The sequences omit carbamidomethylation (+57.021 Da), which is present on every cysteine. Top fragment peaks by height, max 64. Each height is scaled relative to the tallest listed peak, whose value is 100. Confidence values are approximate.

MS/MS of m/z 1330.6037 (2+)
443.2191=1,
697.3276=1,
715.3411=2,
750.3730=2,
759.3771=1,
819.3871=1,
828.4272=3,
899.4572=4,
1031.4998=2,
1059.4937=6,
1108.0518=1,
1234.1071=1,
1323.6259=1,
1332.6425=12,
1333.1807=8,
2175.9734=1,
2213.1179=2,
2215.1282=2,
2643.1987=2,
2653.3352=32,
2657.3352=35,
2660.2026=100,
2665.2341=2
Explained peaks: 819.3871 [y(7)], 715.3411 [b(6)], 828.4272 [b(7) +L], 899.4572 [b(8) +A], 1059.4937 [b(9) +C], 697.3276 [b(6)-18], 1031.4998 [a(9)], 2660.2026 [parent]
ID: IGEWQTLACPPEALDCPACCLAK (prob. 60%)

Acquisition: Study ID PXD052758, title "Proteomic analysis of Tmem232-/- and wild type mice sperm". Sample origin: Mus musculus. Experimental condition: material: sperm from caudal epididymis; time: 8 weeks old; multiplexed genotypes: Tmem232 knockout and wild type. The protease used was trypsin. Which instrument? timsTOF Pro. Processing: isotope clusters collapsed and converted to charge 1; other peaks left as measured.